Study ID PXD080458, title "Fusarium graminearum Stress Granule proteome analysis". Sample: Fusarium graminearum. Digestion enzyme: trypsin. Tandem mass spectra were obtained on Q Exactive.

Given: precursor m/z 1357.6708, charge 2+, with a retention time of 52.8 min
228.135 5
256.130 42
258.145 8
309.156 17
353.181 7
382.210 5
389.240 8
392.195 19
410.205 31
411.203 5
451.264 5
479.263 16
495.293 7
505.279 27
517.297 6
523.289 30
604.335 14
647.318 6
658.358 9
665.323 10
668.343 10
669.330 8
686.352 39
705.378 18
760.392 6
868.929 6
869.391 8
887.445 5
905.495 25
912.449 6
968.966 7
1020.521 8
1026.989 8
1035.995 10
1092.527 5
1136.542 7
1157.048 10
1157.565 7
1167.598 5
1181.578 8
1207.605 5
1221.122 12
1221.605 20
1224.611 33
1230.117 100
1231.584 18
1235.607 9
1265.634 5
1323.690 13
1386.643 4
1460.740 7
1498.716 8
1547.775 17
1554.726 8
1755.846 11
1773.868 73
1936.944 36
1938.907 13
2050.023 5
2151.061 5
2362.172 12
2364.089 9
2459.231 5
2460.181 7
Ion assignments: 389.240 [y3 +IEK] | 517.297 [y4 +Q] | 604.335 [y5 +S] | 705.378 [y6 +T] | 905.495 [y8 +SI] | 1020.521 [y9 +D] | 1167.598 [y10 +F] | 1224.611 [y11 +G] | 1323.690 [y12 +V] | 1460.740 [y13 +H] | 1773.868 [y16 +PES] | 887.445 [y16 2+] | 1936.944 [y17 +Y] | 968.966 [y17 2+] | 2050.023 [y18 +I] | 2151.061 [y19 +T] | 2362.172 [y21 +PN] | 1181.578 [y21 2+] | 2459.231 [y22 +P] | 1230.117 [y22 2+] | 1265.634 [y23 2+ +A] | 256.130 [b3 +(+42.01)-AAA] | 353.181 [b4 +P] | 665.323 [b7 +PNT] | 1547.775 [b15] | 258.145 [y2-H2O] | 1207.605 [y11-NH3] | 1755.846 [y16-H2O] | 1221.122 [y22-H2O 2+] | 1221.605 [y22-NH3 2+] | 647.318 [b7-H2O] | 760.392 [b8-H2O] | 228.135 [a3] | 309.156 [int(PPN)] | 410.205 [int(PPNT)] | 523.289 [int(PPNTI)] | 686.352 [int(PPNTIY)]
Leading candidate: (+42.01)-AAAPPNTIYPESHVGFDSITSQIEK
Conf.: high, 99%
Modifications: acetylation on the N-terminus
Elemental formula: C121H184N30O41
Theoretical neutral mass: 2713.3235 Da
Intensity explained: 72%
Backbone bonds with an ion: 17 of 24
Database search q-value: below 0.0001
Taxon: Gibberella zeae
Precursor neutral mass: 2713.327 Da